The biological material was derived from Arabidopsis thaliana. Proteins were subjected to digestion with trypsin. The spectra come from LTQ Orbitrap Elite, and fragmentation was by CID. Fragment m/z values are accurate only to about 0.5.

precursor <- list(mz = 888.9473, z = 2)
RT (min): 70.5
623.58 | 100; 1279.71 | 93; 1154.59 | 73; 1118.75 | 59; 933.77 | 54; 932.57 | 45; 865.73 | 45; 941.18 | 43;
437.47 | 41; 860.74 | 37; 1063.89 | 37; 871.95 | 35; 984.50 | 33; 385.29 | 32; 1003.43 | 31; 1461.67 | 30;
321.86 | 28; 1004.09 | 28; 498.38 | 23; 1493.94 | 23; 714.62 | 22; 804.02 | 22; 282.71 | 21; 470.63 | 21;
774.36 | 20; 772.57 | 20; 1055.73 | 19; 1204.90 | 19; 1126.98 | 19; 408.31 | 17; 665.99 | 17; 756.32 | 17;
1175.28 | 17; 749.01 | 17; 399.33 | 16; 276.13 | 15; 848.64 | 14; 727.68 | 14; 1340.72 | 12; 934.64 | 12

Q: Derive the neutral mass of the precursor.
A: Computed: 1775.880 Da. Method: (m/z − 1.00728) × 2.

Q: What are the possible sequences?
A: GILDVCDEPLVSVDFR
Assignment confidence: 99%

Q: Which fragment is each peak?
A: b4 (399.33), y3 (437.47), b5 (498.38), y5 (623.58), y14^2 (804.02), y15^2 (860.74), y8 (932.57), b10 (1055.73), b11 (1154.59), y11 (1279.71), b13 (1340.72), y13 (1493.94)